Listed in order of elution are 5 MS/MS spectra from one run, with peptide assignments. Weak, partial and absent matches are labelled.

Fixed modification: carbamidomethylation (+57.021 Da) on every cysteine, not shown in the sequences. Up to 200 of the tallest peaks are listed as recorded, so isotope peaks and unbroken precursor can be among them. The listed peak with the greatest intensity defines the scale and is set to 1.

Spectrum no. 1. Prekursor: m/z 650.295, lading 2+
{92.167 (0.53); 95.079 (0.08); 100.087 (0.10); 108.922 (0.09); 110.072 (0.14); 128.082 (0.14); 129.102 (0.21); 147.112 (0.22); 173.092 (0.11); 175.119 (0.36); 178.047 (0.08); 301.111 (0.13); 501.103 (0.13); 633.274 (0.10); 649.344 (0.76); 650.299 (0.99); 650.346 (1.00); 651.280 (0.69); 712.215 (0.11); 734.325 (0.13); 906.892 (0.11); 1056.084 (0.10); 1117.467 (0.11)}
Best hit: no peptide assigned

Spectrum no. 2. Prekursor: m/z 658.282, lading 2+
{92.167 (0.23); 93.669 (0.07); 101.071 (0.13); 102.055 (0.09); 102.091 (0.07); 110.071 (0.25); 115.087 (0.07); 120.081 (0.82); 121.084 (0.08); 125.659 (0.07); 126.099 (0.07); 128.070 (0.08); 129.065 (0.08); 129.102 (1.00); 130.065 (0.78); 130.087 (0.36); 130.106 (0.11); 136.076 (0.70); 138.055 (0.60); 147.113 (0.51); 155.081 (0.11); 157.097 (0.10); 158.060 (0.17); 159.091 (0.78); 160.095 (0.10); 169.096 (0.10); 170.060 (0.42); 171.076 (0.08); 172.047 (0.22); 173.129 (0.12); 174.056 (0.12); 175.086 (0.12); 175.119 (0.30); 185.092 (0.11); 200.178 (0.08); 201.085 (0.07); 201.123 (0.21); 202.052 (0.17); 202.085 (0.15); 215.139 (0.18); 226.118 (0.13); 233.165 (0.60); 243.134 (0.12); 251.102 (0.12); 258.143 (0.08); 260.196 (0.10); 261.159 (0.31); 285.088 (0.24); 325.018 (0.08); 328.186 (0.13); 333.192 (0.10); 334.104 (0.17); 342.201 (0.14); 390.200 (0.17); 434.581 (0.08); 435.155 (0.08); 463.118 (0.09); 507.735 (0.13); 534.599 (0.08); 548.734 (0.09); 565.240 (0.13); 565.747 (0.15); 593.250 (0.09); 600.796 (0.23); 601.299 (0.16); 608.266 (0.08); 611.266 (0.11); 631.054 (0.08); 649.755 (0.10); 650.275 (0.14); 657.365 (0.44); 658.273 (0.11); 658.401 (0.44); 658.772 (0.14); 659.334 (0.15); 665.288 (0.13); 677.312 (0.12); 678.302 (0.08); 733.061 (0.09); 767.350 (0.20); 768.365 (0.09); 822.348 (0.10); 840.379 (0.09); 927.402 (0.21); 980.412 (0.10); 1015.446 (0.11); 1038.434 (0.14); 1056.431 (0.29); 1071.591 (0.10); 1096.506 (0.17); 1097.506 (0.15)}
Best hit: no peptide assigned

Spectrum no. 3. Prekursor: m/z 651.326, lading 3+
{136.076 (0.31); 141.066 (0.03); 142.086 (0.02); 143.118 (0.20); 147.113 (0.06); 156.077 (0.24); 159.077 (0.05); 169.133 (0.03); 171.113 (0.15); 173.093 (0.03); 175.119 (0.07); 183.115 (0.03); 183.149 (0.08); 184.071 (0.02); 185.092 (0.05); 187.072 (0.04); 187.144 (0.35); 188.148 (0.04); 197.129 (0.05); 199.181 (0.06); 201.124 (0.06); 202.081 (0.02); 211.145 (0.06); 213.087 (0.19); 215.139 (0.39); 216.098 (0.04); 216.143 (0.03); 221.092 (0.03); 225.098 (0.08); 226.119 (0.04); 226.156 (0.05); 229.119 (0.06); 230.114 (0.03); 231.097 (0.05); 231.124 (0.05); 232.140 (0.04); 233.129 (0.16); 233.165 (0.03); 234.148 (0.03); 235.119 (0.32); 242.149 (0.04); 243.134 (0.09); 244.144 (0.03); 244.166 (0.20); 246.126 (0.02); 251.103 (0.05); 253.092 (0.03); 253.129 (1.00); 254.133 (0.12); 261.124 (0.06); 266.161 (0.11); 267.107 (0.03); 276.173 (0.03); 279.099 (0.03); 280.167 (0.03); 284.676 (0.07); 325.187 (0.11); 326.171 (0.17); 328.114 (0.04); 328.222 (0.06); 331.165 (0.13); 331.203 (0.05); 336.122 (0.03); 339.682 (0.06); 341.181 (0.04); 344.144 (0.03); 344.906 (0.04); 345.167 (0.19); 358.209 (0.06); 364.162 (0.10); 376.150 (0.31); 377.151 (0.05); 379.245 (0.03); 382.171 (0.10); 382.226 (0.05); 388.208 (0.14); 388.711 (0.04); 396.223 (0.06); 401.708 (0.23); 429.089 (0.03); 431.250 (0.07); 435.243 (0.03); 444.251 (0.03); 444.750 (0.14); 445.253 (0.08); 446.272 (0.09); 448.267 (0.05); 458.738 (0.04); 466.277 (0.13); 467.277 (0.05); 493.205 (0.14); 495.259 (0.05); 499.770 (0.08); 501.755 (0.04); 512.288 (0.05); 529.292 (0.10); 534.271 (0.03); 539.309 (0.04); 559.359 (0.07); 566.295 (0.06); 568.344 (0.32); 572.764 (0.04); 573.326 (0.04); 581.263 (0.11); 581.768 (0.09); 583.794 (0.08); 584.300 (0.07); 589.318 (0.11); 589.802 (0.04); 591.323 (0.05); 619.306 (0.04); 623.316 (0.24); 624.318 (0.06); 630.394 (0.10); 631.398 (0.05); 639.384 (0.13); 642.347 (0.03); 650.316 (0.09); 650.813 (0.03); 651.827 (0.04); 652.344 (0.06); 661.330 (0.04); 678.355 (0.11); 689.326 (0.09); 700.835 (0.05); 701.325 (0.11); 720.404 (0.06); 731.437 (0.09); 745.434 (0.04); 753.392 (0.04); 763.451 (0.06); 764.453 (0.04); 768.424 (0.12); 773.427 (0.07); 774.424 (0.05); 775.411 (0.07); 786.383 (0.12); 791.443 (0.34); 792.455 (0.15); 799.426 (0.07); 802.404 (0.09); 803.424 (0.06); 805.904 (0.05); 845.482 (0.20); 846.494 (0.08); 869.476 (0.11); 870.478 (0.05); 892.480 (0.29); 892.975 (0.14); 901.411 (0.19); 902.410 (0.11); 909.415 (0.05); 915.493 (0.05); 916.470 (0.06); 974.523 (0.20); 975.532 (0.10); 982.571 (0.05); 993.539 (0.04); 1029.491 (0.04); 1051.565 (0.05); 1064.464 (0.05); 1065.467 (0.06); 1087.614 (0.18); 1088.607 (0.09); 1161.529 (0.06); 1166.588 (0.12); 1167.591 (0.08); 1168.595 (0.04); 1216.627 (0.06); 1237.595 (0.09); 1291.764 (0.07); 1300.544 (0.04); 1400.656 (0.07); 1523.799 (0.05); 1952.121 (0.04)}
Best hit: unknown

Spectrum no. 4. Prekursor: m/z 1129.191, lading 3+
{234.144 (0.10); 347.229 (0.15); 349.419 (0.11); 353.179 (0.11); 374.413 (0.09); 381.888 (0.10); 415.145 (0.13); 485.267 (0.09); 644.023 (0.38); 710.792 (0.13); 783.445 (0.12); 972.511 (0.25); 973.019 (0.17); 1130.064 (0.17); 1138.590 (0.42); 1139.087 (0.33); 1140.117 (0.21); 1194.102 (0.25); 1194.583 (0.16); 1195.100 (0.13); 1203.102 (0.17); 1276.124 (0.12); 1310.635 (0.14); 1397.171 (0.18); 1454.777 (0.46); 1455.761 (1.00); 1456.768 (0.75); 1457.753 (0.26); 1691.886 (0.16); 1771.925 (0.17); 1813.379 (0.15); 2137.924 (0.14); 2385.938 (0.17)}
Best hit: unidentified

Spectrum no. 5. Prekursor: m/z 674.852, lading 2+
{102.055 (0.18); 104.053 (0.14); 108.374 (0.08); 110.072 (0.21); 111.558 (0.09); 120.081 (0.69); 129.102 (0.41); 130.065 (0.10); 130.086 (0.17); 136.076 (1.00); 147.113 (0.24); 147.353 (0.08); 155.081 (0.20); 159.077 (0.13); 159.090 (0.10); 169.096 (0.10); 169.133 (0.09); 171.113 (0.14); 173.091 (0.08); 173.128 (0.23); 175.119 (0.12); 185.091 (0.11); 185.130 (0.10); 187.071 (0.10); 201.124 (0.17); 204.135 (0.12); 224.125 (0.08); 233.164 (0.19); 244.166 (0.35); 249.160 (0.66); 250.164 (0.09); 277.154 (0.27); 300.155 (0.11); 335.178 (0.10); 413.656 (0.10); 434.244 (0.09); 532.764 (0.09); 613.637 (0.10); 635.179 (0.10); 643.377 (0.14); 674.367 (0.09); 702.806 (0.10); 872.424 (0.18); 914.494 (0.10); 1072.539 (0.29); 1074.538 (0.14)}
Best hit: IYSLFNLYMGK
Estimated confidence: likely
Peak labels:
Imm-M 104.053
Imm-F 120.081
y1-H2O 129.102
y1-NH3 130.086
Imm-Y 136.076
y1 147.113
int(SL-CO) 173.128
int(SL) 201.124
y2 204.135
a2 249.160
a2 isotope 250.164
b2 277.154
y3 335.178
y7 872.424
y9 1072.539

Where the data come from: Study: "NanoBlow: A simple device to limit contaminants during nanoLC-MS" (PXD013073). Biological source: Mus musculus. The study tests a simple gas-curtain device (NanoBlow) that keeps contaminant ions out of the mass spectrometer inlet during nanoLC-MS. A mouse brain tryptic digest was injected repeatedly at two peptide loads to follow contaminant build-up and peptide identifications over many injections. Peptides were generated by digestion with trypsin. The instrument in this experiment was Q Exactive; ions were fragmented by HCD.